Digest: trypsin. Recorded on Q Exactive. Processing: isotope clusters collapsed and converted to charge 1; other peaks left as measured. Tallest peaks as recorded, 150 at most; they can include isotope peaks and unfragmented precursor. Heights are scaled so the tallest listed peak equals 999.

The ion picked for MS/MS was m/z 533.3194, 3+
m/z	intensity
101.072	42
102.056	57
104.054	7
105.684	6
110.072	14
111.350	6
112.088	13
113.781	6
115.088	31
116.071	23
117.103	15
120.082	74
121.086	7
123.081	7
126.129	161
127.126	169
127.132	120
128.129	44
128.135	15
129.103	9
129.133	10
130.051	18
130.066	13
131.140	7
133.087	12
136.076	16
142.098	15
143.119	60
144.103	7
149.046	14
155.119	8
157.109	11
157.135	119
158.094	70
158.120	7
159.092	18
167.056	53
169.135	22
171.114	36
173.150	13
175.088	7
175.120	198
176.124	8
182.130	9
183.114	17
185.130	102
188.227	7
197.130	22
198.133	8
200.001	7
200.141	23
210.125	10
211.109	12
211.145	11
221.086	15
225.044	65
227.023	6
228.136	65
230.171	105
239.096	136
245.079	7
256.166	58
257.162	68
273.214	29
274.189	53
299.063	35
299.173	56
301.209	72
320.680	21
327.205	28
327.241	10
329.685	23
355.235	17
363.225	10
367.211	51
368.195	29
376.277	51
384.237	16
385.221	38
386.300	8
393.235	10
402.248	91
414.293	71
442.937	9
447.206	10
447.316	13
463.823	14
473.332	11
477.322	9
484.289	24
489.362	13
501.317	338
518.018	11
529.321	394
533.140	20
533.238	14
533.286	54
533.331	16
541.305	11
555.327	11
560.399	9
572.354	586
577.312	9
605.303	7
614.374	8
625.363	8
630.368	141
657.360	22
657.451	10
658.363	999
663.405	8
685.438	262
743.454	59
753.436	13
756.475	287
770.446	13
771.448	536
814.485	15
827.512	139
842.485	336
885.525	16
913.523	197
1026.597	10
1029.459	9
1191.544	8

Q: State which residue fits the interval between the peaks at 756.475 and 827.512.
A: The peaks are 71.037 apart, matching alanine (A) with residue mass 71.037.

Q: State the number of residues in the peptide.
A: Its length is 13 residues.

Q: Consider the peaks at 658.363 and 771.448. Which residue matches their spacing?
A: The two peaks differ by 113.085; this matches leucine or isoleucine (L/I), residue mass 113.084.

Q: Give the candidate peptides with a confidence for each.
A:
- (+229.16)-ALDELAALAVQVR [0.99]

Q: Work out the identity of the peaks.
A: 101.072 Imm-Q, 102.056 Imm-E, 112.088 Imm-R-NH3, 126.129 reporter, 127.126 reporter, 127.132 reporter, 128.129 reporter, 128.135 reporter, 129.133 reporter, 131.140 reporter, 143.119 int(AV-CO), 157.109 y1-H2O, 157.135 int(LA-CO), 158.094 y1-NH3, 171.114 int(AV), 175.120 y1, 176.124 y1 isotope, 185.130 int(LA), 200.141 int(VQ-CO), 228.136 int(VQ), 230.171 tag ion, 245.079 int(DE), 256.166 int(LAA), 257.162 y2-NH3, 273.214 a1, 274.189 y2, 299.173 int(AVQ), 301.209 b1, 327.205 int(VQV), 355.235 int(ALAV), 384.237 y3-H2O, 385.221 y3-NH3, 386.300 a2, 402.248 y3, 414.293 b2, 484.289 y4-NH3, 501.317 y4, 529.321 b3, 555.327 y5-NH3, 572.354 y5, 630.368 a4, 658.363 b4, 685.438 y6, 743.454 a5, 753.436 b5-H2O, 756.475 y7, 771.448 b5, 814.485 a6, 827.512 y8, 842.485 b6, 885.525 a7, 913.523 b7

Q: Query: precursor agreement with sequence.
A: Referenced to the computed m/z of 533.3207, the error is -2.4 ppm.